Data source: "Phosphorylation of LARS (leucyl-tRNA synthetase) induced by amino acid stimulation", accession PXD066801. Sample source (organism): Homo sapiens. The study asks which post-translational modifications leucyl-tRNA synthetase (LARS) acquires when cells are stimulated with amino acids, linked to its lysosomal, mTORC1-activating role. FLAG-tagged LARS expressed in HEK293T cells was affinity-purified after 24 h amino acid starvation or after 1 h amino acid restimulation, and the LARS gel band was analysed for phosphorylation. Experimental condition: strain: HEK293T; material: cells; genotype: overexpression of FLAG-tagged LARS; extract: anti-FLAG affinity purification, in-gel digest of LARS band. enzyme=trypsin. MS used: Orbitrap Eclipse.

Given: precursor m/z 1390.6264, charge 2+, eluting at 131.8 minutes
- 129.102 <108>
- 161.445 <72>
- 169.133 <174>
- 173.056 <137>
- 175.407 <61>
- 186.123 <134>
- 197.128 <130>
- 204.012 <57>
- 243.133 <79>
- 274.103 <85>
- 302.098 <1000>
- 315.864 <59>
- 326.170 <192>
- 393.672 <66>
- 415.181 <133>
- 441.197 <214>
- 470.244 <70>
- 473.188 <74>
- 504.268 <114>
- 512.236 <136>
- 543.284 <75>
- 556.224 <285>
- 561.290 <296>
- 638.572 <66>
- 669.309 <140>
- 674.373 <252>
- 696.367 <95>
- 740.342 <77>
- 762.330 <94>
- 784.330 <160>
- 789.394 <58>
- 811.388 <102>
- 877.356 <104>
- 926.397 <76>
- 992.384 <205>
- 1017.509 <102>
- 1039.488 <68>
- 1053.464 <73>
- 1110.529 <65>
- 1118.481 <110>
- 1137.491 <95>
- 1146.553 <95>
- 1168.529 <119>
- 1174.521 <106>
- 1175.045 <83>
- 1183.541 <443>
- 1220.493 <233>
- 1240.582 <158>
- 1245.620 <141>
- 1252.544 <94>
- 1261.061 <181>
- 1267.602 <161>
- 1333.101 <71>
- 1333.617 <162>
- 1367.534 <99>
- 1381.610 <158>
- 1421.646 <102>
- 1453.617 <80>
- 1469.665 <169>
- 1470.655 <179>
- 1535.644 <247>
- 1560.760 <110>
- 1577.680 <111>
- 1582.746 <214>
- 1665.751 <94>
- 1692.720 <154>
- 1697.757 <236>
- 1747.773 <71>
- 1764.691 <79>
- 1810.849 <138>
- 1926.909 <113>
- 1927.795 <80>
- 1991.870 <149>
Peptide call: DGELPVEDDIDLSDVELDDLGKDEL and a sodium ion in place of a proton (+21.982 Da), position not fixed by the fragments, probability 0.90
Protein match: Protein disulfide-isomerase A6 (PDIA6, Q15084)
Taxon: Homo sapiens
Identified fragments:
- PV-28 internal, 169.13
- b_2, 173.06
- GK internal, 186.12
- PV internal, 197.13
- y_2-18, 243.13
- a_3, 274.10
- b_3, 302.10
- PVE internal, 326.17
- b_4, 415.18
- PVED internal, 441.20
- EDDI internal, 473.19
- y_4, 504.27
- b_5, 512.24
- y_5-18, 543.28
- PVEDD internal, 556.22
- y_5, 561.29
- PVEDDI internal, 669.31
- y_6, 674.37
- b_7, 740.34
- y_7, 789.39
- y_8, 926.40
- y_9, 1039.49
- y_10, 1168.53
- y_21-18(2+), 1174.52
- y_21-17(2+), 1175.05
- y_21(2+), 1183.54
- y_11, 1267.60
- y_24(2+), 1333.10
- parent-18(2+), 1381.61
- y_13, 1469.67
- y_14, 1582.75
- y_15, 1697.76
- y_16, 1810.85
- b_18, 1991.87